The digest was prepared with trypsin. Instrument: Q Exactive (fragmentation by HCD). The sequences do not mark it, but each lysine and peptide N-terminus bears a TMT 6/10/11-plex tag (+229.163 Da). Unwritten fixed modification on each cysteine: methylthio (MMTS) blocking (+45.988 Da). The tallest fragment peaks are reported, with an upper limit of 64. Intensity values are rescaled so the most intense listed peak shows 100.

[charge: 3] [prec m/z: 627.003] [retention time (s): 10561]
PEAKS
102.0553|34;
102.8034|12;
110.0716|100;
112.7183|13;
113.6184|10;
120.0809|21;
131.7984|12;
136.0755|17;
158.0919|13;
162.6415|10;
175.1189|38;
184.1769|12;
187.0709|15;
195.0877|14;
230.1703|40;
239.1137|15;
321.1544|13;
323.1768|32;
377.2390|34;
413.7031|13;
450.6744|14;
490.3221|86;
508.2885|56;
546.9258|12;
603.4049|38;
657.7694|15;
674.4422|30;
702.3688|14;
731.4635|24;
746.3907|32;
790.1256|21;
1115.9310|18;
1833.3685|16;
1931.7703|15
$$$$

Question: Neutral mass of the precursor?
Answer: 1877.987 Da; that is (m/z − 1.00728) times 3.

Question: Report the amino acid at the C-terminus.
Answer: Residue: arginine (R).

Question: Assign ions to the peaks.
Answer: y1 at 175.1189, y4 at 508.2885, y5²⁺ at 323.1768, y6 at 746.3907, b1 at 377.2390, b2 at 490.3221, b3 at 603.4049, b4 at 674.4422, b5 at 731.4635, y1-NH3 at 158.0919, y2-NH3 at 321.1544, GE internal at 187.0709, HG internal at 195.0877, TH internal at 239.1137, Imm-E at 102.0553, Imm-H at 110.0716, Imm-F at 120.0809, Imm-Y at 136.0755, whole tag at 230.1703

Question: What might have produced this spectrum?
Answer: FLLAGETGDTHGLYR
Certainty: 99%

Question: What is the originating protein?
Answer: Alpha-1-B glycoprotein (A1BG, G1SYM4), residues 96 to 110.

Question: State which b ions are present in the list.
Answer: b1, b2, b3, b4 and b5.